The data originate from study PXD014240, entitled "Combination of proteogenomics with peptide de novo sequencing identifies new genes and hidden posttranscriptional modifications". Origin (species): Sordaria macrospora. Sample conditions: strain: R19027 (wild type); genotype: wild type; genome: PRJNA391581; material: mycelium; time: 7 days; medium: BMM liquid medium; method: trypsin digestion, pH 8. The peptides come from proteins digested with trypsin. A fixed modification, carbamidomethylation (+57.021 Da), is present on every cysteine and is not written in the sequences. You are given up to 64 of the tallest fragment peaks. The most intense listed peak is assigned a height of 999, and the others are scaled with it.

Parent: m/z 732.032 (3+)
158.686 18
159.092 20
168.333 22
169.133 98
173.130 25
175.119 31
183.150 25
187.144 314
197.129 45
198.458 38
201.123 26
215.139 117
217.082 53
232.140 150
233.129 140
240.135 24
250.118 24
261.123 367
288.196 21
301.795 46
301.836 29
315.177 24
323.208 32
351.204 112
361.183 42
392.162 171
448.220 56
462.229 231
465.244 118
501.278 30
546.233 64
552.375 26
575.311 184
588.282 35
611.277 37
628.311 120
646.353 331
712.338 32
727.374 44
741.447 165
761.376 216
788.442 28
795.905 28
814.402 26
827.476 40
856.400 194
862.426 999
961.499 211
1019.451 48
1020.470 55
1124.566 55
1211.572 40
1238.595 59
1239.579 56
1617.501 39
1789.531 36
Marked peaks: y1 +R at 175.12, y2 +G at 232.14, y3 +E at 361.18, y4 +T at 462.23, y5 +I at 575.31, y6 +A at 646.35, y7 +D at 761.38, y8 +T at 862.43, y9 +V at 961.50, y10 +Y at 1124.57, y11 +N at 1238.60, b2 +TL at 215.14, b2-H2O at 197.13, b5-H2O at 588.28, a2 at 187.14, int(VT-CO) at 173.13, int(VT) at 201.12, int(TD) at 217.08, int(PY-CO) at 233.13, int(PY) at 261.12, int(PGPV) at 351.20, int(PYM) at 392.16, int(PGPVN) at 465.24, int(PGPVNY) at 628.31
Assignment: TLPYMPGPVNYVTDAITEGR
Conf.: very strong
Elemental formula: C98H152N24O31S; Calculated monoisotopic mass: 2193.0776 Da; Backbone bonds with an ion: 12 of 19; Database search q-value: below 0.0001; Protein's organism: Sordaria macrospora; Measured neutral mass: 2193.074 Da; Order taken from the database: T1-L2, P3-V9